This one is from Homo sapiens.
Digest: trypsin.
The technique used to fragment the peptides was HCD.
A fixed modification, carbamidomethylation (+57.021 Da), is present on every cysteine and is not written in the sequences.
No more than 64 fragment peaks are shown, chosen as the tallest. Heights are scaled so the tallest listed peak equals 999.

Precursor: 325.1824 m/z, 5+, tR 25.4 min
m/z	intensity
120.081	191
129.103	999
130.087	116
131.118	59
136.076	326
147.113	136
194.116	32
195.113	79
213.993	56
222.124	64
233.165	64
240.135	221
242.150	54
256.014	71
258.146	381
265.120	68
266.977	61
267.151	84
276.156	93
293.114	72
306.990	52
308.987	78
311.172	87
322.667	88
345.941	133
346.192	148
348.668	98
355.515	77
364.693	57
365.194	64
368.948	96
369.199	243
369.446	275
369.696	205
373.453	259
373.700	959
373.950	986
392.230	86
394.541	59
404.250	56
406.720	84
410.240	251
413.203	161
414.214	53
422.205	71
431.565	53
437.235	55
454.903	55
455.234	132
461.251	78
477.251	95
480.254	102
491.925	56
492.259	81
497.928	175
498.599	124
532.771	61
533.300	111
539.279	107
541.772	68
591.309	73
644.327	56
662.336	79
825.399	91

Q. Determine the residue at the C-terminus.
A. Lysine (K).

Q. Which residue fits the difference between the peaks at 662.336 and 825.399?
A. The gap equals 163.063 and corresponds to tyrosine (Y), which has a residue mass of 163.063.

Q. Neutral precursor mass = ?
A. With 1.00728 as the proton mass, (m/z − 1.00728) × 5 = 1620.876 Da.

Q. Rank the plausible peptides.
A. LQAKVEKYEEKEK [99%]

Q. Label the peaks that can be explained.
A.
y1-H2O+ 129.103
y2-H2O+ 258.146
Imm-Y 136.076
y6++ 413.203
y1+ 147.113
y1-NH3+ 130.087
y7++ 477.251
y2+ 276.156
y6+ 825.399
y5-H2O++ 322.667
y4++ 267.151
y5+ 662.336
y9++ 591.309
y8++ 541.772
y8-H2O++ 532.771
y9+++ 394.541
y5-H2O+ 644.327
y3+ 404.250
y10+++ 437.235
b2+ 242.150
y3-NH3++ 194.116

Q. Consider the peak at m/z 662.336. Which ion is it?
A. What appears at m/z 662.336 is y5+, namely the last 5 residues (EEKEK), charge 1+.